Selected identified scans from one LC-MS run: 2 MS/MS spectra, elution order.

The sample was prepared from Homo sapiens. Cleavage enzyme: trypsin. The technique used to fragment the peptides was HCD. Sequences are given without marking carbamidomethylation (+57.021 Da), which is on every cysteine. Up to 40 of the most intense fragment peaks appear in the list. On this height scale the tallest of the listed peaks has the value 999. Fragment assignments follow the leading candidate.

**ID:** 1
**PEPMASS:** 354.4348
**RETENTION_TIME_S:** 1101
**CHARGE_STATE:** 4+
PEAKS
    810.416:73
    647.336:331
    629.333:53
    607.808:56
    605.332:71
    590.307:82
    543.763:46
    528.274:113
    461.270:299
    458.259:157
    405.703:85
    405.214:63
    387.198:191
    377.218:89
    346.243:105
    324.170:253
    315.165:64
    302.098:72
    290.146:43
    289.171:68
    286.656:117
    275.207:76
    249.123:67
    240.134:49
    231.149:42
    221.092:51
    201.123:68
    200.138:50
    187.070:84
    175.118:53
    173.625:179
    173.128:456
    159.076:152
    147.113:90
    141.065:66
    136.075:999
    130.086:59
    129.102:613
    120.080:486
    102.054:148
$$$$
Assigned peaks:
mz,ion
102.054,imm. E
120.080,imm. F
129.102,y1-H2O
130.086,y1-NH3
136.075,imm. Y
147.113,y1
159.076,int. GE-CO
173.128,a2
173.625,y3²⁺
187.070,int. GE
200.138,int. AK
201.123,b2
221.092,int. YG
275.207,y2
286.656,y5-H2O²⁺
302.098,int. GED
315.165,y6-H2O²⁺
324.170,y6²⁺
346.243,y3
405.214,int. KEF
405.703,y7²⁺
458.259,b4
461.270,y4
543.763,y9²⁺
590.307,y5
605.332,b5
607.808,y10²⁺
629.333,y6-H2O
647.336,y6
Rank 1: SLKEFYGEDAKK
Conf.: near certain, 99%
From protein: Aldehyde dehydrogenase, dimeric NADP-preferring (ALDH3A1, P30838) | Observed mass: 1413.710 Da | Order not shown by the fragments: S1-L2

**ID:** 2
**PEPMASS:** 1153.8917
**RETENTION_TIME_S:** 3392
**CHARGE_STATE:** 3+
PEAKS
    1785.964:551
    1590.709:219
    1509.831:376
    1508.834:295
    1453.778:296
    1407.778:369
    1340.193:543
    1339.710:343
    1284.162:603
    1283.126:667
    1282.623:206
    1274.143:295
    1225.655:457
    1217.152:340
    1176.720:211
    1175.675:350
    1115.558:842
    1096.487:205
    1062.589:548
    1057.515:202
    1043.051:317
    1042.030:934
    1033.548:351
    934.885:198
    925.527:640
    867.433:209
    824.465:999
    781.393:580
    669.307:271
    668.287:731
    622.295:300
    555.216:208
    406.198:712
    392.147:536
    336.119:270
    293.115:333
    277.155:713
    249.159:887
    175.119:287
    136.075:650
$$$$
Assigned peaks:
mz,ion
136.075,imm. Y
175.119,y1
249.159,a2
277.155,b2
293.115,int. YE
336.119,int. DGY
392.147,int. EFD
406.198,b3
668.287,b5
824.465,y7
925.527,y8
1042.030,y18²⁺
1062.589,y9
1115.558,y19²⁺
1175.675,y10
1274.143,y22-H2O²⁺
1283.126,y22²⁺
Rank 1: LYEFDLIDGYFPTVNYTTMIHTPENPVIR picked at isotope +1
Conf.: very likely, 90%
From protein: Lanosterol 14-alpha demethylase (CYP51A1, Q16850) | Observed mass: 3458.653 Da (M+1 peak) | Order not shown by the fragments: L1-Y2, F4-D5, D8-Y10, P12-M19, P23-I28